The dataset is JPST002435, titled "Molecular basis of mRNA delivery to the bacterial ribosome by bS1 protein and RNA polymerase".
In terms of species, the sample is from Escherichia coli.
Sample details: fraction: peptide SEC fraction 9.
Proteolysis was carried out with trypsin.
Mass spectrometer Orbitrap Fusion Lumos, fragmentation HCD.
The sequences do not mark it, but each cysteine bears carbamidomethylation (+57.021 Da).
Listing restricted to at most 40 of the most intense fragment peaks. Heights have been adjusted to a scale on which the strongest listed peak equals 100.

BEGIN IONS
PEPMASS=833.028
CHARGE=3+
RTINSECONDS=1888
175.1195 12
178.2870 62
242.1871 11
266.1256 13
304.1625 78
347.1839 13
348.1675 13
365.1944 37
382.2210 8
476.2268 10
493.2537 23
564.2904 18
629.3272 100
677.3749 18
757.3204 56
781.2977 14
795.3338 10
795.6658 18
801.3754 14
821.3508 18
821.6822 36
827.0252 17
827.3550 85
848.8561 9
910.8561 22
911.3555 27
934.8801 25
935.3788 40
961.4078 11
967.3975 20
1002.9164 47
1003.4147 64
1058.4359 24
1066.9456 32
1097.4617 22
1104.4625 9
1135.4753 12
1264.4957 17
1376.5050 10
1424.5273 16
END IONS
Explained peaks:
175.1195,y1+
266.1256,int(HQ)
304.1625,y2+
347.1839,b3-H2O+
348.1675,b3-NH3+
365.1944,b3+
476.2268,b4-NH3+
493.2537,b4+
564.2904,b5+
629.3272,y5+
677.3749,b6+
757.3204,y19+++
781.2977,y12++
795.3338,y20+++
795.6658,y20+++ isotope
801.3754,y7+
827.0252,precursor-H2O+++
827.3550,precursor-NH3+++
848.8561,b14++
910.8561,y15++
911.3555,y15++ isotope
934.8801,b16++
935.3788,b16++ isotope
961.4078,y8+
967.3975,y16++
1002.9164,y17++
1003.4147,y17++ isotope
1058.4359,y18-NH3++
1066.9456,y18++
1097.4617,b19++
1104.4625,y9+
1135.4753,y19++
1264.4957,y10+
1424.5273,y11+
First choice: LNHQAISATHCCE[+14.0157]CGDPIDER, probable, 90%
Mods: methylation on E13 | Molecular formula: C99H157N33O37S3 | Monoisotopic mass: 2496.0580 Da | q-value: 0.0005 | Order taken from the database: S7-T9, G15-D16, P17-D19